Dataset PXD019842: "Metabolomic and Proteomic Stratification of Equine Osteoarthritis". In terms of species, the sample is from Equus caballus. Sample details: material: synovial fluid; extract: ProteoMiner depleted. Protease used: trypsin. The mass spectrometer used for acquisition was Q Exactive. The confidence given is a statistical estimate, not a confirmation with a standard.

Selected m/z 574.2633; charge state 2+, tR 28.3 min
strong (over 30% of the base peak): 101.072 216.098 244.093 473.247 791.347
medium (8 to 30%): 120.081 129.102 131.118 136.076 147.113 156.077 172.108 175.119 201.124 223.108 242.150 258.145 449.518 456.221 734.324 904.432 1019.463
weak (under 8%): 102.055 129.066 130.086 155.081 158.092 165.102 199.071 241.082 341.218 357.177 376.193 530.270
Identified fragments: {"b2": 244.093, "a1": 101.072, "y8": 791.347, "y5": 473.247, "a2": 216.098, "y9": 904.432, "y1": 175.119, "y10": 1019.463, "y7": 734.324, "y5-NH3": 456.221, "y1-NH3": 158.092, "b1": 129.066, "PG internal": 155.081, "y4": 376.193, "b3": 357.177}
Interpretation: (cam)-ADIGC(cam)TPGSGR
How sure: 85%
Next best: something unlisted, 15%
Mass error: +2.9 ppm
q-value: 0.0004
Measured neutral mass: 1146.512 Da
Stretches of unproven order: C5-T6, G8-G10